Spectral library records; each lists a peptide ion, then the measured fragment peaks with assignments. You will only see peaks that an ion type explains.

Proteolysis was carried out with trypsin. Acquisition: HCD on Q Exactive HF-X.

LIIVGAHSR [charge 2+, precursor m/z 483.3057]
110.07 79 H immonium
175.12 125 y1
199.18 479 a2
227.18 395 b2
262.15 90 y2
264.14 81 y5++
313.68 105 y6++
340.26 63 b3
370.22 89 y7++
399.22 108 y3
426.76 43 y8++
470.25 142 y4
527.27 999 y5
609.32 52 y6-NH3
626.34 879 y6
722.41 54 y7-NH3
739.43 869 y7
852.51 151 y8
Certainty: 99%